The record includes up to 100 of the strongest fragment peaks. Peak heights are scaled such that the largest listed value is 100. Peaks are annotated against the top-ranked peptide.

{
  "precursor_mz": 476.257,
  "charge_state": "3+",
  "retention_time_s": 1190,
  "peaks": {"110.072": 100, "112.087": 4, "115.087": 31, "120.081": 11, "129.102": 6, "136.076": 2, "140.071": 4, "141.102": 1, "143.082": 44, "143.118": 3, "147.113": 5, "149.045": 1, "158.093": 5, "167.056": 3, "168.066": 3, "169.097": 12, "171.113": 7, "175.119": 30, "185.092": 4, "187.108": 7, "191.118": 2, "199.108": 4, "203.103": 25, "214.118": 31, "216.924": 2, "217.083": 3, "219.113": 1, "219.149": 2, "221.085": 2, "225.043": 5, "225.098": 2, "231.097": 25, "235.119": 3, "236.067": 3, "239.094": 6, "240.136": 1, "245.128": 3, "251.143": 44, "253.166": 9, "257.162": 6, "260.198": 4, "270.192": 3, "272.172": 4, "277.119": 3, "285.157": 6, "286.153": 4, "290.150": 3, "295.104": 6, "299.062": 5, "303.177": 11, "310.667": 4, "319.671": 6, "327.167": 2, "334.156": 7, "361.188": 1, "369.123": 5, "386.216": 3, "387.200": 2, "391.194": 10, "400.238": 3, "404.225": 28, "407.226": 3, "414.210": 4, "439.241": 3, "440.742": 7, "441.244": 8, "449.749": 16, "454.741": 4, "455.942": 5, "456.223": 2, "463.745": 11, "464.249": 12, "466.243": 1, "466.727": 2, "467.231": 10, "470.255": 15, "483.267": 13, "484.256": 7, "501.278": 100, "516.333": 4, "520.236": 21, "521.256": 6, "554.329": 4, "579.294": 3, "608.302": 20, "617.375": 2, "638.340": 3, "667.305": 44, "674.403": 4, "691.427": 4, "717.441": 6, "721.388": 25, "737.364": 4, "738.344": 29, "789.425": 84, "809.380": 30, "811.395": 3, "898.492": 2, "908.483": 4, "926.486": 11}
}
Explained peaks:
110.072 imm H
112.087 imm R-NH3
120.081 imm F
158.093 y1-NH3
171.113 internal-PT-CO
175.119 y1
199.108 internal-PT
235.119 internal-HP
251.143 y5 2+
253.166 b2-NH3
270.192 b2
286.153 y3-NH3
303.177 y3
310.667 y6-H2O 2+
319.671 y6 2+
327.167 internal-PTGA
386.216 y4-H2O
387.200 y4-NH3
400.238 b3-NH3
404.225 y4
454.741 b8-H2O 2+
456.223 y9 2+
463.745 b8 2+
464.249 b8 2+ isotope
470.255 parent-H2O 3+
483.267 y5-H2O
484.256 y5-NH3
501.278 y5
516.333 b4
579.294 y11 2+
617.375 b5
638.340 y6
674.403 b6
789.425 b7
898.492 a8
908.483 b8-H2O
926.486 b8
Suggested sequence: IRFVTGDHPTGAR
Confidence: 99%
Modifications: none; Formula: C62H99N21O18; Theoretical neutral mass: 1425.7477 Da; Explained intensity: 50%; Backbone bonds with an ion: 9 of 12; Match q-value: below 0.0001; Protein: Carboxylase (FRAAL0299, Q0RTX1); Protein positions: 456-468
Apparently also in the isolation window: AAAAFETDR [z=2] - b2 143.082, b3 214.118, b4 285.157, y3 391.194, y4 520.236, y5 667.305, y6 738.344, y7 809.380

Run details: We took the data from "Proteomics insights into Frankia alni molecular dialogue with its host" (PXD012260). The sample was obtained from Frankia alni ACN14a. The sample: strain: ACN14a. The digest was prepared with trypsin. Instrument used: Q Exactive.